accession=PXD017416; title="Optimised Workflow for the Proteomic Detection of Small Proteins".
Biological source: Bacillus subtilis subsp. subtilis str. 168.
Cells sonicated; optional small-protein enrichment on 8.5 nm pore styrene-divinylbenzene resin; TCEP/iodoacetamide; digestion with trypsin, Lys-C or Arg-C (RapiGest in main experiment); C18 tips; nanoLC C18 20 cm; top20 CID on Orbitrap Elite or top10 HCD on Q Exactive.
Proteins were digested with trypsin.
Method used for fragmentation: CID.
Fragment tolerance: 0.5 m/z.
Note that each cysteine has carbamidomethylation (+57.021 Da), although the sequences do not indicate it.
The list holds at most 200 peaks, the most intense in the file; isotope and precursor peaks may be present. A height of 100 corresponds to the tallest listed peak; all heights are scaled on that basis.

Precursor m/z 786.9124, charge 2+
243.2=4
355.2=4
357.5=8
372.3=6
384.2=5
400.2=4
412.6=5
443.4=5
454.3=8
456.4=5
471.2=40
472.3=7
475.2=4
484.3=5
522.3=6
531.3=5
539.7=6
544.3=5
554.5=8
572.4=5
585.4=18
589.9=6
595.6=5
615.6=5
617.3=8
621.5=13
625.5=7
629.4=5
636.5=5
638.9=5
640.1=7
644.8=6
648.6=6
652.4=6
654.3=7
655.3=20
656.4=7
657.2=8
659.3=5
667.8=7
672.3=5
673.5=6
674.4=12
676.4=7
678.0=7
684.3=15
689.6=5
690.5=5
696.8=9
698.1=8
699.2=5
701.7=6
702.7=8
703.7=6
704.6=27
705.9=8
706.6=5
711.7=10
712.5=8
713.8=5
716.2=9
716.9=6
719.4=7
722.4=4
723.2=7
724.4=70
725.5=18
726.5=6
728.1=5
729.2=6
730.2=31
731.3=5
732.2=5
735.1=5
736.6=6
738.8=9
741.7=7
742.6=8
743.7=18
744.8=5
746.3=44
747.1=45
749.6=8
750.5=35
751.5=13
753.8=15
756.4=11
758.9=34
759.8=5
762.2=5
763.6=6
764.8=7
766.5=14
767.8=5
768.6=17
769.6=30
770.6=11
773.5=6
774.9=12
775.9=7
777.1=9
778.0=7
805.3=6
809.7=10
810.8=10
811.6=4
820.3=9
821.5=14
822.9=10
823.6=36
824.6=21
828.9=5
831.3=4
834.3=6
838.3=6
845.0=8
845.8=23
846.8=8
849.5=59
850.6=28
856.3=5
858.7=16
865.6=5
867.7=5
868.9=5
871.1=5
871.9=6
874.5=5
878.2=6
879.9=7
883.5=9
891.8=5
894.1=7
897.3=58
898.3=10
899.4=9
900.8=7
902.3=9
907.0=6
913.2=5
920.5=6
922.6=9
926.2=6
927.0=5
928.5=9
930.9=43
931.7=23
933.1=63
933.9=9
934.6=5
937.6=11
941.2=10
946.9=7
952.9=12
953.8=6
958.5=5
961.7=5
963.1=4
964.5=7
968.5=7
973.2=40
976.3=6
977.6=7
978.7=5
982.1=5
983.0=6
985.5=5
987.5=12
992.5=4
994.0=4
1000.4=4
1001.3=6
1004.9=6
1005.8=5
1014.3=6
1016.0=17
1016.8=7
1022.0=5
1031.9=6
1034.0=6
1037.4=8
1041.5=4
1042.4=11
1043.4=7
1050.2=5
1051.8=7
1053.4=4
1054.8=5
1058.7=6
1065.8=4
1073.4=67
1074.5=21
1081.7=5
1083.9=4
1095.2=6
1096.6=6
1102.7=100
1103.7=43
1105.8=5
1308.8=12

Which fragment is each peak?
522.3 y4, 621.5 y5, 750.5 y6, 849.5 y7, 1102.7 y10, 243.2 b2, 372.3 b3, 471.2 b4, 625.5 b6, 724.4 b7, 823.6 b8, 1051.8 b10, 1308.8 b12, 472.3 b4 M+1, 725.5 b7 M+1, 751.5 y6 M+1, 824.6 b8 M+1, 850.6 y7 M+1, 1103.7 y10 M+1

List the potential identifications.
LEEVPGVVEVEQVF, 0.98

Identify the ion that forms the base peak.
m/z 1102.7 represents y10, namely the last 10 residues (PGVVEVEQVF), charge 1+.

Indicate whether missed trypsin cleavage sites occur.
No, none.

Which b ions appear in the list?
b2, b3, b4, b6, b7, b8, b10 and b12.